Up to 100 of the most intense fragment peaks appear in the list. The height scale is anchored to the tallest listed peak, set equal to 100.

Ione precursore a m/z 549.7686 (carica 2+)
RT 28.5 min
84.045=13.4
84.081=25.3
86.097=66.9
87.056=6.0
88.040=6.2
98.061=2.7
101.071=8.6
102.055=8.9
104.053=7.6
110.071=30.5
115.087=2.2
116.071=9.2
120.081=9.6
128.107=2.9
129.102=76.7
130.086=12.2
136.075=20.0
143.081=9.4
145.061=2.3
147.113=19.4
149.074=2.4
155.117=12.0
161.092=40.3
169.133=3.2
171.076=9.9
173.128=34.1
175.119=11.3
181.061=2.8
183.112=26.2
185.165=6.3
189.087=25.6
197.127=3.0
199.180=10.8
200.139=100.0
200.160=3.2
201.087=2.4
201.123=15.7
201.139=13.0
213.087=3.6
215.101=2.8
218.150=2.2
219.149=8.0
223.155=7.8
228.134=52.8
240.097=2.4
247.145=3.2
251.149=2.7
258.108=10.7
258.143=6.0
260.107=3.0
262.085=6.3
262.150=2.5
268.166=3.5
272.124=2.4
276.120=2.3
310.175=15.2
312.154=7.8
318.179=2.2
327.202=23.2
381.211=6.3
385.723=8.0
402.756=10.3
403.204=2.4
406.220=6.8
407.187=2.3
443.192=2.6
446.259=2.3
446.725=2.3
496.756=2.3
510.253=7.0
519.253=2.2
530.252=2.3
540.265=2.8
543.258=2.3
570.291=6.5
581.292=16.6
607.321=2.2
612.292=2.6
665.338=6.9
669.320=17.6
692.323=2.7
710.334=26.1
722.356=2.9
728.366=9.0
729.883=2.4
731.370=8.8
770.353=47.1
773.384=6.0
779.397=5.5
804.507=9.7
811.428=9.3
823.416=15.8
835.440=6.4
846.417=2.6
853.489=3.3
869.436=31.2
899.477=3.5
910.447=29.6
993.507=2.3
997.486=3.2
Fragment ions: 147.113 is y1 +K, 310.175 is y2 +Y, 381.211 is y3 +A, 510.253 is y4 +E, 581.292 is y5 +A, 710.334 is y6 +E, 823.416 is y7 +L, 910.447 is y8 +S, 997.486 is y9 +S, 189.087 is b2 +TS, 276.120 is b3 +S, 129.102 is y1-H2O, 130.086 is y1-NH3, 692.323 is y6-H2O, 403.204 is y7-H2O++, 446.725 is y8-H2O++, 171.076 is b2-H2O, 258.108 is b3-H2O, 161.092 is a2, 272.124 is internal AEA, 84.045 is immonium E-H2O, 84.081 is immonium K-NH3, 86.097 is immonium L/I, 102.055 is immonium E, 136.075 is immonium Y
Likeliest peptide: TSSLEAEAYK (confidence 99%)
Modifications: none | Formula: C47H75N11O19 | Error: -1.3 ppm | Matched intensity: 39% | Cleavages seen: 9 of 9 | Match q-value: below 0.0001 | Measured neutral mass: 1097.523 Da | Order taken from the database: none

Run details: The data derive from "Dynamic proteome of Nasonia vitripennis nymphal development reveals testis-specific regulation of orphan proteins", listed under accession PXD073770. Taxonomy: Nasonia vitripennis. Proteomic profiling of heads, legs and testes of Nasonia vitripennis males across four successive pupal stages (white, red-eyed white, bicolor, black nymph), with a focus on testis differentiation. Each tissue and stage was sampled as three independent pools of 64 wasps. Enzyme used for proteolysis: trypsin. Recorded on Q Exactive HF.